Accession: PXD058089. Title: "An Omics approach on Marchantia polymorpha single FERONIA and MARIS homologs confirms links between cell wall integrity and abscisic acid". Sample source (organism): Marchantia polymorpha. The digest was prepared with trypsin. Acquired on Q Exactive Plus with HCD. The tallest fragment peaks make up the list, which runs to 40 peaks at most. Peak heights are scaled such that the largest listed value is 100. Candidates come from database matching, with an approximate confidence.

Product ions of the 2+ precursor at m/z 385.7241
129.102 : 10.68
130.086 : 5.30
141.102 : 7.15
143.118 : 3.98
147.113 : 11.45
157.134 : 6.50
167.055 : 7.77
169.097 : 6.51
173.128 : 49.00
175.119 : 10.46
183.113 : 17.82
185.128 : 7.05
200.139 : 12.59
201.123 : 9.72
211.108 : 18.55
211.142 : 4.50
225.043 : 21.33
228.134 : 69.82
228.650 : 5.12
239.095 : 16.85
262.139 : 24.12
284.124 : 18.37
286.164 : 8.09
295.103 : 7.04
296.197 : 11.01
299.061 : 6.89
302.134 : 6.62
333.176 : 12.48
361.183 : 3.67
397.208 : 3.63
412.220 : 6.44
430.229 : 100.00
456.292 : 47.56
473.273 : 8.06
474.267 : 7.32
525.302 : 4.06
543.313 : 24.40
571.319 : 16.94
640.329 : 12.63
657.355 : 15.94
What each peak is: 129.10 y1-H2O | 130.09 y1-NH3 | 141.10 internal PA-CO | 147.11 y1 | 169.10 internal PA | 200.14 a2 | 211.11 b2-NH3 | 211.14 internal IP | 228.13 b2 | 262.14 y2 | 284.12 internal PAD | 333.18 y3 | 397.21 internal IPAD | 412.22 y4-H2O | 430.23 y4 | 525.30 y5-H2O | 543.31 y5 | 640.33 y6-NH3 | 657.36 y6
Assignment: LNIPADK - 99%
Modifications: none
Mass error: +0.3 ppm
Matched intensity: 57%
Precursor neutral mass: 769.434 Da